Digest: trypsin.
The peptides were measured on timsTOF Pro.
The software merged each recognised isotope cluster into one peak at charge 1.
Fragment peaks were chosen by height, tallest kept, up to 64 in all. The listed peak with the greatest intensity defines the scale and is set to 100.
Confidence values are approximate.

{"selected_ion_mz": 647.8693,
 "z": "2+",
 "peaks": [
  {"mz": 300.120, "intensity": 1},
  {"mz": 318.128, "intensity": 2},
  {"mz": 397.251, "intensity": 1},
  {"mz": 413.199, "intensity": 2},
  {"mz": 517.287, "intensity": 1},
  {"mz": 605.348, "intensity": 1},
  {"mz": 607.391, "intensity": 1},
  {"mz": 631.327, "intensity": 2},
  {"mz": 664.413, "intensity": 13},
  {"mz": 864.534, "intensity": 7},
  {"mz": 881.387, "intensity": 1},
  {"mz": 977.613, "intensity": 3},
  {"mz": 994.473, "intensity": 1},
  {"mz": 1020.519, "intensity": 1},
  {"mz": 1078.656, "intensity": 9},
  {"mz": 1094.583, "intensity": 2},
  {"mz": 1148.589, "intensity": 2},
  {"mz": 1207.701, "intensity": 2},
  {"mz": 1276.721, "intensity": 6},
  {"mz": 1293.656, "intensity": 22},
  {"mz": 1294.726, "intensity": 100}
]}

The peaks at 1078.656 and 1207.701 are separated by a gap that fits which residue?
Observed 129.045, residue mass 129.043, matched to glutamate (E).

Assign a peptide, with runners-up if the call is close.
SETIK(lac)GPLHIK
Confidence: 90%

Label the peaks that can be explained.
{"y3+": 397.25, "y5+": 607.39, "y6+": 664.41, "y7+": 864.53, "y8+": 977.61, "y9+": 1078.66, "y10+": 1207.70, "b3+": 318.13, "b5+": 631.33, "b3-H2O+": 300.12, "b4-H2O+": 413.20, "p+": 1294.73}

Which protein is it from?
Iron-sulfur cluster assembly factor IBA57, mitochondrial (Iba57, Q8CAK1), residues 326 to 336.

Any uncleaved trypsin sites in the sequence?
There are none.

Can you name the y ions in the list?
y3, y5, y6, y7, y8, y9 and y10.